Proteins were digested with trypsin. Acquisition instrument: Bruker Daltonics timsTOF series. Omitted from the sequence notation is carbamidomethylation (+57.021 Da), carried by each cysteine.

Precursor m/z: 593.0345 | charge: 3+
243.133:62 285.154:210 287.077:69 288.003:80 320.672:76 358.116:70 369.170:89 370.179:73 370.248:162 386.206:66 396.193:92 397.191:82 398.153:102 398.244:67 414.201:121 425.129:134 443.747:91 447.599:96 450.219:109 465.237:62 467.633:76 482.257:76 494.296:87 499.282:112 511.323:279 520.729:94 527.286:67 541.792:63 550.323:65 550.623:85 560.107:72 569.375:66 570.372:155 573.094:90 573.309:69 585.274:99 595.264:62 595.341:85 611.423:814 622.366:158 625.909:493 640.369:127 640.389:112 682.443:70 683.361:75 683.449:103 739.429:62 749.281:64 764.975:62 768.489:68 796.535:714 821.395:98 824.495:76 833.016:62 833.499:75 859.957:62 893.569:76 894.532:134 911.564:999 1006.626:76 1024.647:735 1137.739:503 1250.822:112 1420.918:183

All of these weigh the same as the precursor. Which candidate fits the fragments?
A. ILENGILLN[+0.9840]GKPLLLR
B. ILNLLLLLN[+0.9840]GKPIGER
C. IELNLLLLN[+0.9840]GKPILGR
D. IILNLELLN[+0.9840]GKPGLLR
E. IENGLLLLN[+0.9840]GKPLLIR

E, which is IENGLLLLN[+0.9840]GKPLLIR. The b and y ions that match come to 10 for A, 0 for B, 2 for C, 1 for D and 14 for E.

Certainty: confident
Peak labels:
mz,ion
243.133,b2
285.154,internal NGL
396.193,b4-H2O
414.201,b4
527.286,b5
569.375,y10^2
611.423,y5
622.366,b6-H2O
625.909,y11^2
640.369,b6
682.443,y12^2
796.535,y7
894.532,y8-NH3
911.564,y8
1024.647,y9
1137.739,y10
1250.822,y11
1420.918,y13